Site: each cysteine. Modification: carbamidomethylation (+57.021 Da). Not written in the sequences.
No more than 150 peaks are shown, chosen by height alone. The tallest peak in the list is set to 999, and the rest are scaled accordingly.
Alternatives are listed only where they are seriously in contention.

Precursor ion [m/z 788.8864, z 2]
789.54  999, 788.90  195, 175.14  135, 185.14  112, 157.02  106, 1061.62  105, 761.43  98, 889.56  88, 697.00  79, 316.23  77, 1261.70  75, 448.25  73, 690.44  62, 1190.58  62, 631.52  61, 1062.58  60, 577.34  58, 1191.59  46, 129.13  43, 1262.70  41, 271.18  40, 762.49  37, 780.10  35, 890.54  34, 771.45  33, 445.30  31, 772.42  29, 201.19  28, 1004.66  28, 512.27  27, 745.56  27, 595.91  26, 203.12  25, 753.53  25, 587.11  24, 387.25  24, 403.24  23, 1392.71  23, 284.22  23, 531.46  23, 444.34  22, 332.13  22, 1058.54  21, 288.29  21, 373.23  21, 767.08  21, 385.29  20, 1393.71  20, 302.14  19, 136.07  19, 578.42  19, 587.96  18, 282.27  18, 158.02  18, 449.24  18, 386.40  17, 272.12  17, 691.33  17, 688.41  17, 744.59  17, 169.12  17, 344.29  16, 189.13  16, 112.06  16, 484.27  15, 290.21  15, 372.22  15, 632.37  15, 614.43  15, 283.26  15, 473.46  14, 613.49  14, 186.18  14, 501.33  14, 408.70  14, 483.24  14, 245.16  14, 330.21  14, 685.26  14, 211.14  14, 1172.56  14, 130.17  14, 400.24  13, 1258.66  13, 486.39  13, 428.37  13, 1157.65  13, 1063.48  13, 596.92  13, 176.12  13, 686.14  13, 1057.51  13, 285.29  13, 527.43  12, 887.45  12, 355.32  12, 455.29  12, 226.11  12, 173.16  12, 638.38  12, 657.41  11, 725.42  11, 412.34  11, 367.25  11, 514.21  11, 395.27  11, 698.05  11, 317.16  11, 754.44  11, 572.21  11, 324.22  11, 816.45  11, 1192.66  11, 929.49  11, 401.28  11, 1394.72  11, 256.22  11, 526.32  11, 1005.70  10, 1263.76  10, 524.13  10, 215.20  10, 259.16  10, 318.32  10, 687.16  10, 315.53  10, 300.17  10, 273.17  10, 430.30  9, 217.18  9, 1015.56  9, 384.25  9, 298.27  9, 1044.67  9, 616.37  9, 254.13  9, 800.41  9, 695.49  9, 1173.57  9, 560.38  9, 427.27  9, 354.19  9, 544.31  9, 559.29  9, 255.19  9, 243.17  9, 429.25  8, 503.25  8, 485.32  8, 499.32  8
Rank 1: ALMAEGDKAIEGTDR [99%]
PTMs: none | Elemental formula: C64H109N19O25S | Mass error: +1.3 ppm | Bond coverage: 13 of 14 | From protein: Acetyl-coenzyme A synthetase (acs, Q8X5T5) | Species: Escherichia coli
Peak assignments: 157.02 is y1-H2O+ or a2+, 175.14 is y1+, 185.14 is b2+, 288.29 is a3+, 290.21 is y2+, 298.27 is b3-H2O+, 316.23 is b3+, 373.23 is y3-H2O+, 387.25 is b4+, 430.30 is y4-H2O+, 445.30 is y8++, 448.25 is y4+, 449.24 is y4+ isotope, 499.32 is b5-NH3+, 531.46 is y10++, 559.29 is y5-H2O+, 577.34 is y5+, 578.42 is y5+ isotope, 595.91 is y11++, 631.52 is y12++, 688.41 is b7+, 690.44 is y6+, 691.33 is y6+ isotope, 697.00 is y13++, 753.53 is y14++, 761.43 is y7+, 762.49 is y7+ isotope, 780.10 is parent-H2O++, 816.45 is b8+, 887.45 is b9+, 889.56 is y8+, 890.54 is y8+ isotope, 1004.66 is y9+, 1005.70 is y9+ isotope, 1061.62 is y10+, 1062.58 is y10+ isotope, 1190.58 is y11+, 1191.59 is y11+ isotope, 1261.70 is y12+, 1262.70 is y12+ isotope, 1392.71 is y13+, 1393.71 is y13+ isotope

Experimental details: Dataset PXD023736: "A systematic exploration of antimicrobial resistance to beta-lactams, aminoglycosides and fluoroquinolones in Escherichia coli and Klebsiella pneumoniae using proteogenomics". The origin of the sample is Escherichia coli. The protein sample was treated with trypsin for digestion. Instrument: Orbitrap Fusion Lumos; fragmentation: HCD. Fragment masses are of low resolution, good to about 0.5 m/z.